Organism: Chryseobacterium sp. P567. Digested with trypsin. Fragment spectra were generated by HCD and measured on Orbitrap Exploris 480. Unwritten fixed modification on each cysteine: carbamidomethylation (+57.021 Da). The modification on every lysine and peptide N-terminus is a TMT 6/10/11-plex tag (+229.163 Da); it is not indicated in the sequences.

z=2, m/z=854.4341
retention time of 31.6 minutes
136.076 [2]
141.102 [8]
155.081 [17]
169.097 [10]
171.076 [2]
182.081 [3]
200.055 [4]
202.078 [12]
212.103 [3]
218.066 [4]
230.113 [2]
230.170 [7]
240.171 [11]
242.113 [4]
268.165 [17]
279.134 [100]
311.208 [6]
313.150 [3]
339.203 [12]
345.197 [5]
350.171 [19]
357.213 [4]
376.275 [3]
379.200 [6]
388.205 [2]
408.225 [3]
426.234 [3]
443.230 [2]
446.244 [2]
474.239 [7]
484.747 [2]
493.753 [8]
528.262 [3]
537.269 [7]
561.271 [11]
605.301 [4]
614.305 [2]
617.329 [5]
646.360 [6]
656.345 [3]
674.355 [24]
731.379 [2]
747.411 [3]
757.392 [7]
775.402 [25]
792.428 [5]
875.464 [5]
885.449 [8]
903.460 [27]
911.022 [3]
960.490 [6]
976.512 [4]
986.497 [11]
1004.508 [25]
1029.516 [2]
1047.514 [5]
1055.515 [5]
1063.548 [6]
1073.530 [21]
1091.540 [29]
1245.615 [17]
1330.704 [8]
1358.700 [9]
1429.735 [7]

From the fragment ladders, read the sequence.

Given a precursor m/z of 854.4341 and a charge of 2+, the neutral mass equals 1706.854 Da.

We read the y series from the C-terminus, starting from water plus a proton (19.018):
y1 182.081: +163.063 = Y
y2 279.134: +97.053 = P
y3 350.171: +71.037 = A
y? 617.329: +267.158 = a stretch that the mass alone does not identify
From the final y ion to the full peptide (MH+): 1090.53 = a stretch that the mass alone does not identify

b series | from N-terminus | start H+ (1.007):
b1 345.197: +344.190 = D with the terminal +229.16
b2 474.239: +129.042 = E
b3 561.271: +87.032 = S
b4 674.355: +113.084 = L/I
b5 775.402: +101.047 = T
b6 903.460: +128.058 = Q
b7 1004.508: +101.048 = T
b8 1091.540: +87.032 = S
b10 1245.615: +154.075 = a gap that fits G + P (order open)
b11 1358.700: +113.085 = L/I
b12 1429.735: +71.035 = A
From the final b ion to the full peptide (MH+, water subtracted): 260.12 = a gap that fits L/I + M(+15.99), or P + Y (order open)

What the steps support is DESLTQTS{154.075}LAPY; they leave the rest open. Each L may be isoleucine.

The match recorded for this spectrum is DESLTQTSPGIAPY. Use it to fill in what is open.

Gap 154.075 -> PG (154.074)
Total: 1706.857 Da calculated, 1706.854 Da from the precursor.

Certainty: high
Interpreted peaks: 136.076 -> immonium Y, 141.102 -> int(AP-CO), 155.081 -> int(PG), 169.097 -> int(AP), 182.081 -> y1, 212.103 -> int(TQ-H2O), 230.113 -> int(TQ), 230.170 -> intact tag, 242.113 -> int(SPG), 268.165 -> int(PGI), 279.134 -> y2, 339.203 -> int(PGIA), 345.197 -> b1, 350.171 -> y3, 446.244 -> a2, 474.239 -> b2, 561.271 -> b3, 617.329 -> y6, 646.360 -> a4, 656.345 -> b4-H2O, 674.355 -> b4, 747.411 -> a5, 757.392 -> b5-H2O, 775.402 -> b5, 875.464 -> a6, 885.449 -> b6-H2O, 903.460 -> b6, 976.512 -> a7, 986.497 -> b7-H2O, 1004.508 -> b7, 1063.548 -> a8, 1073.530 -> b8-H2O, 1091.540 -> b8, 1245.615 -> b10, 1330.704 -> a11, 1358.700 -> b11, 1429.735 -> b12